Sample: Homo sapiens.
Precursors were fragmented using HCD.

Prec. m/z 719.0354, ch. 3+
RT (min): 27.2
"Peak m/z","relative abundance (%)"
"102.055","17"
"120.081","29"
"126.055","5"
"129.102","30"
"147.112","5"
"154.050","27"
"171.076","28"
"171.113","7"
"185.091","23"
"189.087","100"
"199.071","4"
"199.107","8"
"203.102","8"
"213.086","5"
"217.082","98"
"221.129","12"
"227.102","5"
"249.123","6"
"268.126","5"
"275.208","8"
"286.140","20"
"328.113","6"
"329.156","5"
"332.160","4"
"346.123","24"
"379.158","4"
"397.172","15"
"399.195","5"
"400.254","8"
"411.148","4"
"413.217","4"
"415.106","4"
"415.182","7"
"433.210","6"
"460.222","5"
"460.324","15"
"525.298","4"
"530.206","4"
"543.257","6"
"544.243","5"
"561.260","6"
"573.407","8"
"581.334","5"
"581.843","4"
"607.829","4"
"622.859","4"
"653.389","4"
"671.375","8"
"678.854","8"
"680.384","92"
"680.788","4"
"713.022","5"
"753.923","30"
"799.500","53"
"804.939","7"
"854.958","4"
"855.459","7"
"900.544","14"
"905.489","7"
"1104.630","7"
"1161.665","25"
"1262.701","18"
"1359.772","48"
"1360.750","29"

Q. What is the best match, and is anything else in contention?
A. SEETTTFPTGGFTPEIGKKK
Assignment confidence: secure

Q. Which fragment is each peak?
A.
147.112	y1
275.208	y2
460.324	y4
573.407	y5
799.500	y7
400.254	y7²⁺
900.544	y8
1104.630	y10
1161.665	y11
581.334	y11²⁺
1262.701	y12
1359.772	y13
680.384	y13²⁺
753.923	y14²⁺
854.958	y16²⁺
905.489	y17²⁺
217.082	b2
346.123	b3
129.102	y1-H2O
622.859	y12-H2O²⁺
671.375	y13-H2O²⁺
199.071	b2-H2O
328.113	b3-H2O
530.206	b5-H2O
189.087	a2
713.022	p-H2O³⁺
171.113	int IG
185.091	int TT-H2O
199.107	int PT
203.102	int TT
221.129	int TF-CO
227.102	int PE
249.123	int TF
525.298	int PEIGK
102.055	imm. E
120.081	imm. F
855.459	y16²⁺ M+1

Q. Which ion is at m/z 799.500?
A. That peak, m/z 799.500, is y7: the last 7 residues (PEIGKKK), charge 1+.

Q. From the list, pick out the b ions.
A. b2 and b3.

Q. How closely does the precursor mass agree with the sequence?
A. The calculated value is m/z 719.0354, and the resulting error is 0.0 ppm.

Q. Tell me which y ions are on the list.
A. y1, y2, y4, y5, y7, y8, y10, y11, y12, y13, y14, y16 and y17.